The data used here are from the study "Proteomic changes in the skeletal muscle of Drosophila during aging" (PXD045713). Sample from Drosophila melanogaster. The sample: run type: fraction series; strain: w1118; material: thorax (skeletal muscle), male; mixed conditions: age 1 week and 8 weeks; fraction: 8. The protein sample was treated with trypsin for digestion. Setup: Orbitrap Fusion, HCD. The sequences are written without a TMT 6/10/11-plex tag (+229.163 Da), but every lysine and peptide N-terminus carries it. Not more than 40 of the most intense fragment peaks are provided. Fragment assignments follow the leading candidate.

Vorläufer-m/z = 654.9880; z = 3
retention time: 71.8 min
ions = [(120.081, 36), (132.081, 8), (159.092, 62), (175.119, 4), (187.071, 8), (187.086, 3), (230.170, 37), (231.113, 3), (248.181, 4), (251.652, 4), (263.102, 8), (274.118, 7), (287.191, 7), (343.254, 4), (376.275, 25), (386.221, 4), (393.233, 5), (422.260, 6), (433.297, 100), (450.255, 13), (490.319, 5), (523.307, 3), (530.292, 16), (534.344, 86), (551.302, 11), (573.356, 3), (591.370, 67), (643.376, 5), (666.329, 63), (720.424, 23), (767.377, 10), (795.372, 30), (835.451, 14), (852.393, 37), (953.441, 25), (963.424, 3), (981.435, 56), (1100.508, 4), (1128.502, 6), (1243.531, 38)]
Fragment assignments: immonium F at 120.081; immonium W at 159.092; int(EG) at 187.071; whole tag at 230.170; int(FD) at 263.102; b1 at 287.191; y1 at 376.275; a2 at 422.260; y2 at 433.297; b2 at 450.255; a3 at 523.307; y3 at 534.344; b3 at 551.302; b4 at 666.329; y4 at 720.424; a5 at 767.377; b5 at 795.372; y5 at 835.451; b6 at 852.393; a7 at 953.441; b7-H2O at 963.424; b7 at 981.435; a8 at 1100.508; b8 at 1128.502; b9 at 1243.531
Putative IDs:
  GYTDEGEFDWTGK, high
Molecular formula: C83[13C]8H129N17[15N]2O29; Calculated monoisotopic mass: 1961.9413 Da; Mass error: +0.5 ppm; Share of listed intensity explained: 83%; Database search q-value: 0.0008; Measured neutral mass: 1961.942 Da; Stretches of unproven order: none